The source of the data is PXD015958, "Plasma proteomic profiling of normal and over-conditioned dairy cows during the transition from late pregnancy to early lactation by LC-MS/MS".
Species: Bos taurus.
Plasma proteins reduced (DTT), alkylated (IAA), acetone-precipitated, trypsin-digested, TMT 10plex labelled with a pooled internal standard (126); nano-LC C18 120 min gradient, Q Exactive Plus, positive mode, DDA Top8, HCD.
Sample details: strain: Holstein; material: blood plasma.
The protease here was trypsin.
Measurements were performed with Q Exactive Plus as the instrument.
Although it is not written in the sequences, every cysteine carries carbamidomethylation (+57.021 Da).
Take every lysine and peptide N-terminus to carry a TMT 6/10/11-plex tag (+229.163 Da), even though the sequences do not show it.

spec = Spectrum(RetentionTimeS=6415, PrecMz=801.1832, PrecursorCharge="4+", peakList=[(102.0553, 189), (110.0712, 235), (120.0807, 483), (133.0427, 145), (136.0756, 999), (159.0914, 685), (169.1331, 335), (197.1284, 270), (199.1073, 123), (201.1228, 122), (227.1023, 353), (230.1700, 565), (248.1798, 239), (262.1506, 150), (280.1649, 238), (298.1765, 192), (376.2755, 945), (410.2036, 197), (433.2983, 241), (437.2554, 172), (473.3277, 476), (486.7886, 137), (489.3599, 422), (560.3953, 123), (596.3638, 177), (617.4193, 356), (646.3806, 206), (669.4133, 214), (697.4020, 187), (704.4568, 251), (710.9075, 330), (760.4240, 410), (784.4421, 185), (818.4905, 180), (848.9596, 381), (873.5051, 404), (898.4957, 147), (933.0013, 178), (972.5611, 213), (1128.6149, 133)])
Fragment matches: 376.2755 = y1 +K, 433.2983 = y2 +G, 596.3638 = y3 +Y, 697.4020 = y4 +T, 646.3806 = b7^2, 710.9075 = b8^2 +E, 784.4421 = b9^2 +F, 848.9596 = b10^2 +E, 898.4957 = b11^2 +V, 933.0013 = b12-H2O^2, 102.0553 = Imm-E, 120.0807 = Imm-F, 133.0427 = Imm-C(cam), 136.0756 = Imm-Y, 230.1700 = whole tag
Ranked matches:
* KISFLEDEFEVSVCSLYTYGK (0.90)
PTMs: only the fixed ones
Molecular formula: C139[13C]12H232N27[15N]3O43S
Calculated monoisotopic mass: 3200.6924 Da
Intensity explained: 45%
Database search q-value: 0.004
Protein: Pregnancy zone protein (LOC506828, F1MJK3)
Position in protein: 233-253